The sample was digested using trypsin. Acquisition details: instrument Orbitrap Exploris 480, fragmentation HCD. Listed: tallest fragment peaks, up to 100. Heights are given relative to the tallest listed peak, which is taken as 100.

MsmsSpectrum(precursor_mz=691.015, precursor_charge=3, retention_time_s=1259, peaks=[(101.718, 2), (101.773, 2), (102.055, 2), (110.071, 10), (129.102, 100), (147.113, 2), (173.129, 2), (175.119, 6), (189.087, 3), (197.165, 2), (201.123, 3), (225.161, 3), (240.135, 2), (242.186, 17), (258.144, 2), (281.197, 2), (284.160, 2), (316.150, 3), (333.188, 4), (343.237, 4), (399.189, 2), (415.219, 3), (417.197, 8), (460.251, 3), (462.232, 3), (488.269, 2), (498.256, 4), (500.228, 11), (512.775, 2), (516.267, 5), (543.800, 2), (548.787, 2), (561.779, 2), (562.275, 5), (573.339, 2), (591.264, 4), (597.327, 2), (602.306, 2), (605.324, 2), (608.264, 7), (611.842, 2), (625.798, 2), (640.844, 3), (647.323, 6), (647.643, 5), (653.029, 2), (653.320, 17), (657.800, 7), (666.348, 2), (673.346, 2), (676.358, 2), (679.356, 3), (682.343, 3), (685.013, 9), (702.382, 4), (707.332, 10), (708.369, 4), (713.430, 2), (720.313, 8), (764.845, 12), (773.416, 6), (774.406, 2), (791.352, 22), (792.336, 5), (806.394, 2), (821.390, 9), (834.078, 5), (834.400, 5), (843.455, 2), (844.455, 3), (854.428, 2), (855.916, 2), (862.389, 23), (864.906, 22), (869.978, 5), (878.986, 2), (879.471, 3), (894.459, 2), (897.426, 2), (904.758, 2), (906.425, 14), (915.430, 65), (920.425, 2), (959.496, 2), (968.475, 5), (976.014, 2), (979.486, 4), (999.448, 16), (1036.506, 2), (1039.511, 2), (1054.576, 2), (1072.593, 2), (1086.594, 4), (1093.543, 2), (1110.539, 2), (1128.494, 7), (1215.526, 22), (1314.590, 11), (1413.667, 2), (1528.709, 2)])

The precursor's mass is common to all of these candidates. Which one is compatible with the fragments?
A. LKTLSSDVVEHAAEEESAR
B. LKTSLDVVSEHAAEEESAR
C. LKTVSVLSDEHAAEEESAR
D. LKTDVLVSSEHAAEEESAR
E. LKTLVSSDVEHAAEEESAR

The answer is B. The counts of b and y ions that match are 21 for A, 28 for B, 19 for C, 21 for D and 19 for E.

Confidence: secure, 99%
Interpreted peaks:
  175.119 y1
  333.188 y3
  462.232 y4
  591.264 y5
  720.313 y6
  791.352 y7
  862.389 y8
  999.448 y9
  500.228 y9++
  1128.494 y10
  1215.526 y11
  608.264 y11++
  1314.590 y12
  657.800 y12++
  1413.667 y13
  707.332 y13++
  1528.709 y14
  764.845 y14++
  821.390 y15++
  864.906 y16++
  915.430 y17++
  979.486 y18++
  653.320 y18+++
  242.186 b2
  343.237 b3
  1072.593 b10
  605.324 b11++
  640.844 b12++
  676.358 b13++
  906.425 y17-H2O++
  225.161 b2-NH3
  1054.576 b10-H2O
  685.013 prec-H2O+++
  173.129 internal SL-CO
  189.087 internal TS
  201.123 internal SL
  316.150 internal SLD
  415.219 internal SLDV
  417.197 internal TSLD
  102.055 imm(E)
  110.071 imm(H)